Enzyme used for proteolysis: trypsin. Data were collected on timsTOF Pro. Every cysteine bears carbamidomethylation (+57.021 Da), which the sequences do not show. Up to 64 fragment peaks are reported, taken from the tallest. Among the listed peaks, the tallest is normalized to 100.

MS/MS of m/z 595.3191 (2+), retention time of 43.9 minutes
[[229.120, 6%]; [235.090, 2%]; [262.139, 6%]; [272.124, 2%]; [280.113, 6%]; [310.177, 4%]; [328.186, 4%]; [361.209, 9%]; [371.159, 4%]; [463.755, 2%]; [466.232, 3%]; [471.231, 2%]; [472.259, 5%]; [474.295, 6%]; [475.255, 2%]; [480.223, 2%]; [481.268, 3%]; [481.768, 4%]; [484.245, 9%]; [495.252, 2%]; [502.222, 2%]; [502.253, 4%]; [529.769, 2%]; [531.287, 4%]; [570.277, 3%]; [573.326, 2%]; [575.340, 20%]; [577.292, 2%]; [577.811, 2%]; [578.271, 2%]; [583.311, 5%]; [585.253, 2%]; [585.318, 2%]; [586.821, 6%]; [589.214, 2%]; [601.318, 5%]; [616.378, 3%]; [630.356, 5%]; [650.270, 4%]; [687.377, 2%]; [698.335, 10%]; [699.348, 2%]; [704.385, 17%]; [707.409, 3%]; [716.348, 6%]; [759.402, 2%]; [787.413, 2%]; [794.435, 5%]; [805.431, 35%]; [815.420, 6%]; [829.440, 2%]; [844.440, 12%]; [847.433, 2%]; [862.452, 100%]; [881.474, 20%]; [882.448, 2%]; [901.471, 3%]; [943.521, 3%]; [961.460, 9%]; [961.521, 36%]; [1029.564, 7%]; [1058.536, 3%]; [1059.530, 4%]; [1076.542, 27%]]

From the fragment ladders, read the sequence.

The precursor at m/z 595.3191, charge 2+, has a neutral mass of 1188.624 Da.

Take water plus a proton (19.018) as the start and read the y series from the C-terminus:
y2 262.139: +243.121 = tentatively D + K, or R + S, order unknown
y3 361.209: +99.070 = V
y4 474.295: +113.086 = L/I
y5 575.340: +101.045 = T
y6 704.385: +129.045 = E
y7 805.431: +101.046 = T
y8 862.452: +57.021 = G
y9 961.521: +99.069 = V
y10 1076.542: +115.021 = D
What is left from the last y ion to MH+: 113.09 = L/I

The b ladder begins at 1.007 (a proton) and is read from the N-terminus:
b2 229.120: +228.113 = tentatively D + L/I, or E + V, or M + P, order unknown
b3 328.186: +99.066 = V
b? 716.348: +388.162 = residues not identified by this step
b? 829.440: +113.092 = L/I
Spacing between the final b ion and MH+ minus water: 342.18 = tentatively R + W, order unknown

Reading, N- to C-terminus: LDVGTETLV[243.121] (unresolved stretches are given as masses). L is written for L/I.

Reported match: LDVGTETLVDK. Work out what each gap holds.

Gap 243.121 -> DK (243.122)
Total: 1188.624 Da calculated, 1188.624 Da from the precursor.

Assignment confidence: 0.99
Annotation:
229.120,b2+
262.139,y2+
272.124,DVG internal
310.177,b3-H2O+
328.186,b3+
361.209,y3+
472.259,y9-H2O++
474.295,y4+
481.268,y9++
481.768,y9++ isotope
529.769,y10-H2O++
575.340,y5+
698.335,b7-H2O+
704.385,y6+
716.348,b7+
787.413,y7-H2O+
805.431,y7+
829.440,b8+
844.440,y8-H2O+
862.452,y8+
943.521,y9-H2O+
961.521,y9+
1058.536,y10-H2O+
1059.530,y10-NH3+
1076.542,y10+